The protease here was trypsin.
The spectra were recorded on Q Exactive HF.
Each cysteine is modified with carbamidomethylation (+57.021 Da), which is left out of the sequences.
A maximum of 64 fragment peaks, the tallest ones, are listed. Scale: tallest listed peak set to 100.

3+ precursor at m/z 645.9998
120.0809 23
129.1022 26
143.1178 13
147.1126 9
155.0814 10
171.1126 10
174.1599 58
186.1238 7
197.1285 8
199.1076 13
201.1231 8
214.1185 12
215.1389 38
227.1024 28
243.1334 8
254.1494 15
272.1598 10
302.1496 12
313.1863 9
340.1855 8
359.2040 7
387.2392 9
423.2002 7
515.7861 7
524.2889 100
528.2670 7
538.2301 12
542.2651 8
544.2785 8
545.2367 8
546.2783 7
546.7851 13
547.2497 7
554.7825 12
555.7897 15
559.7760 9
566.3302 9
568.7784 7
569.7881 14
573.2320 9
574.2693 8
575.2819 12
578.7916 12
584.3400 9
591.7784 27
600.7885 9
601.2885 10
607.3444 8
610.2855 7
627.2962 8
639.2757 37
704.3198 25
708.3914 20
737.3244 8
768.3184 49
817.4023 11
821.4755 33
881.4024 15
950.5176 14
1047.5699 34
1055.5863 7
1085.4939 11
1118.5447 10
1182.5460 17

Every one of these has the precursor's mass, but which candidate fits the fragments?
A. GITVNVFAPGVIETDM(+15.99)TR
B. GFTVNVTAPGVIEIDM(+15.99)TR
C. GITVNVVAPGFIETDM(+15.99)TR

Choice C, GITVNVVAPGFIETDM(+15.99)TR.

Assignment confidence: very high
Matched peaks:
  120.08 imm(F)
  143.12 a2
  171.11 b2
  254.15 b3-H2O
  272.16 b3
  302.15 internal-PGF
  313.19 internal-VNV
  359.20 y3-CH4SO
  423.20 y3
  538.23 y4
  544.28 internal-PGFIE
  559.78 y10-CH4SO++
  566.33 b6-H2O
  575.28 y5-CH4SO
  584.34 b6
  591.78 y10++
  627.30 y11++
  639.28 y5
  704.32 y6-CH4SO
  768.32 y6
  817.40 y7-CH4SO
  881.40 y7
  1055.59 b11
  1085.49 y9
  1118.54 y10-CH4SO
  1182.55 y10
Another precursor seems to contribute: ELPELTAEFIK, 2+, precursor 645.35. Ions: y1 147.11, b2 243.13, b3 340.19, y5 607.34, y6 708.39, y7 821.48, y8 950.52, y9 1047.57